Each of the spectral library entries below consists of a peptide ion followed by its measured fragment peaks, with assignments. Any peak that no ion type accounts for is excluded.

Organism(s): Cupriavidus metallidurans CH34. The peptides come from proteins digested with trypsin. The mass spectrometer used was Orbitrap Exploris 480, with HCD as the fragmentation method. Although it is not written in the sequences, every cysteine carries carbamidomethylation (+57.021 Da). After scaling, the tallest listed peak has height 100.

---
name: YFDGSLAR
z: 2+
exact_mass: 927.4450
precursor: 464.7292
data:
  - {mz: 120.081, intensity: 38.3, assignment: "imm. F"}
  - {mz: 136.076, intensity: 100.0, assignment: "imm. Y"}
  - {mz: 158.092, intensity: 2.5, assignment: "y1-NH3"}
  - {mz: 175.119, intensity: 13.0, assignment: "y1"}
  - {mz: 229.130, intensity: 2.7, assignment: "y2-NH3"}
  - {mz: 246.155, intensity: 2.6, assignment: "y2"}
  - {mz: 260.086, intensity: 2.8, assignment: "int. DGS"}
  - {mz: 283.144, intensity: 24.8, assignment: "a2"}
  - {mz: 311.138, intensity: 1.3, assignment: "b2"}
  - {mz: 342.213, intensity: 1.0, assignment: "y3-NH3"}
  - {mz: 359.241, intensity: 2.0, assignment: "y3"}
  - {mz: 446.271, intensity: 1.2, assignment: "y4"}
  - {mz: 503.293, intensity: 26.2, assignment: "y5"}
  - {mz: 600.310, intensity: 2.5, assignment: "y6-H2O"}
  - {mz: 618.320, intensity: 39.6, assignment: "y6"}
  - {mz: 765.387, intensity: 16.1, assignment: "y7"}
ID confidence: near certain

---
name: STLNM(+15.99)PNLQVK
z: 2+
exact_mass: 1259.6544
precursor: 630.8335
data:
  - {mz: 147.113, intensity: 46.6, assignment: "y1"}
  - {mz: 161.092, intensity: 18.9, assignment: "a2"}
  - {mz: 171.077, intensity: 14.1, assignment: "b2-H2O"}
  - {mz: 189.087, intensity: 28.8, assignment: "b2"}
  - {mz: 246.181, intensity: 16.5, assignment: "y2"}
  - {mz: 284.160, intensity: 21.0, assignment: "b3-H2O"}
  - {mz: 325.187, intensity: 13.3, assignment: "int. PNL"}
  - {mz: 374.237, intensity: 11.0, assignment: "y3"}
  - {mz: 416.214, intensity: 9.1, assignment: "b4"}
  - {mz: 453.245, intensity: 23.0, assignment: "int. PNLQ"}
  - {mz: 487.323, intensity: 12.3, assignment: "y4"}
  - {mz: 552.312, intensity: 10.9, assignment: "int. PNLQV"}
  - {mz: 698.419, intensity: 100.0, assignment: "y6"}
  - {mz: 781.455, intensity: 12.7, assignment: "y7-CH4SO"}
  - {mz: 845.457, intensity: 17.6, assignment: "y7"}
  - {mz: 895.498, intensity: 19.3, assignment: "y8-CH4SO"}
  - {mz: 959.493, intensity: 19.1, assignment: "y8"}
  - {mz: 1008.584, intensity: 8.1, assignment: "y9-CH4SO"}
ID confidence: near certain